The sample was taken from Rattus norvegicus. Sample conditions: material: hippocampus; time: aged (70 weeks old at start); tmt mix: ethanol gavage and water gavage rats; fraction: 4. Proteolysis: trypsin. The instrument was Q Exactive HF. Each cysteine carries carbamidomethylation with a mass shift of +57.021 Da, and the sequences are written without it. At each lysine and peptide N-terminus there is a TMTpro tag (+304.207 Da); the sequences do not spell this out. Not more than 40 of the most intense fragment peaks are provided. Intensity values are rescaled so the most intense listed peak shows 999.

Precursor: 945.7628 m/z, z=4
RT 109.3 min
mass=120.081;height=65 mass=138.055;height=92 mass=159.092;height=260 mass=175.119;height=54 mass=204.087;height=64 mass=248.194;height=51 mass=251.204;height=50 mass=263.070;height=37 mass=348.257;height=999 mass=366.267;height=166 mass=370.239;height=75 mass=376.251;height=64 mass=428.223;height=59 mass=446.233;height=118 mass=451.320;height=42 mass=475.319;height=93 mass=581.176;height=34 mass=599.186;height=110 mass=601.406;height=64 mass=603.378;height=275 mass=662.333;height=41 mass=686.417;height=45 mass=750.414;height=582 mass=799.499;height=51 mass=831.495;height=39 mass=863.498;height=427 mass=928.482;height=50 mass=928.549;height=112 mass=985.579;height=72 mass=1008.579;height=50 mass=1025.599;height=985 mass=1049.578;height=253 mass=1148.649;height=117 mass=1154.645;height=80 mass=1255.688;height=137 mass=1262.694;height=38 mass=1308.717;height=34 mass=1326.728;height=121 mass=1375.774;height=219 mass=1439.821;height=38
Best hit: AVQM[Oxidation]LWVNLIM[Oxidation]DTFASLALATEPPTESLLLR (0.99)
Modified residues: oxidation on M4 and oxidation on M11; Calculated mass: 3779.0214 Da; Error: +0.2 ppm; Explained intensity: 85%; Bond coverage: 18 of 30; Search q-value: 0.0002; Protein: Plasma membrane calcium-transporting ATPase 3 (Atp2b3, Q64568); Residues the ladder does not order: I10-A18, T25-E26, S27-L30
Fragment matches:
immonium F	120.081
immonium W	159.092
y1	175.119
internal M[Oxidation]D	263.070
a1	348.257
b1	376.251
b2	475.319
y5	601.406
b3	603.378
b4-CH4SO	686.417
b4	750.414
b5-CH4SO	799.499
y7	831.495
b5	863.498
y8	928.549
b6-CH4SO	985.579
y9-NH3	1008.579
y9	1025.599
b6	1049.578
b7	1148.649
y10	1154.645
y11	1255.688
b8	1262.694
y12-H2O	1308.717
y12	1326.728
b9	1375.774
y13	1439.821